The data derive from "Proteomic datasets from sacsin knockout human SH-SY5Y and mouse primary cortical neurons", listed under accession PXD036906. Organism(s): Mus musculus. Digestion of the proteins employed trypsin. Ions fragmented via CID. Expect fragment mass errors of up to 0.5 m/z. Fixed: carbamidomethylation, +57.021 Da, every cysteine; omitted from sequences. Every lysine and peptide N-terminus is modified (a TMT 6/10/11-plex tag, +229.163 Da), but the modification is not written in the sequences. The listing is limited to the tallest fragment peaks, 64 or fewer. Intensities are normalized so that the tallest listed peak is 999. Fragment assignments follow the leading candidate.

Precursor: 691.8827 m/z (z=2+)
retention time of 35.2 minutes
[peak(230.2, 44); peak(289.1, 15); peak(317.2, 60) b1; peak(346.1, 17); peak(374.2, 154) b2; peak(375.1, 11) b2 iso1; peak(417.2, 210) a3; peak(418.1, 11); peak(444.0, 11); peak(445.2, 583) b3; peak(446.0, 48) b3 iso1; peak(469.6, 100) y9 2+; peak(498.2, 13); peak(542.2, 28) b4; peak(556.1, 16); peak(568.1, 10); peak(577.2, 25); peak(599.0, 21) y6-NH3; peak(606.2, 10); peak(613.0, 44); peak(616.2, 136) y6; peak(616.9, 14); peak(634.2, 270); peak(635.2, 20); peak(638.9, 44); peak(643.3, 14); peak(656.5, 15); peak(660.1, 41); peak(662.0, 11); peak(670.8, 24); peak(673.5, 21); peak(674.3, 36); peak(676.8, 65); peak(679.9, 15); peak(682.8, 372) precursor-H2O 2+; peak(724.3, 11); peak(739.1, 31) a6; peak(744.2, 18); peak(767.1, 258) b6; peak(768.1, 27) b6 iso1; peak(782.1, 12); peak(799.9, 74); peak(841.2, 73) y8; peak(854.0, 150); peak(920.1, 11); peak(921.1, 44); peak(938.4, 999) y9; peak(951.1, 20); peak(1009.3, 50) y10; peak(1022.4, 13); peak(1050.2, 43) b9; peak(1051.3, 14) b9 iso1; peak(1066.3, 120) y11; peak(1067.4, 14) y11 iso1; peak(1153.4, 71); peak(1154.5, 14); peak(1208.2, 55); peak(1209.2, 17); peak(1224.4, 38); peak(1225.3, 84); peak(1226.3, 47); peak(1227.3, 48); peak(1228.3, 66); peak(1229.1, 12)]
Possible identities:
1) SGAPPQPSVSAR (99%)
Mods: only the fixed ones; Calculated monoisotopic mass: 1381.7517 Da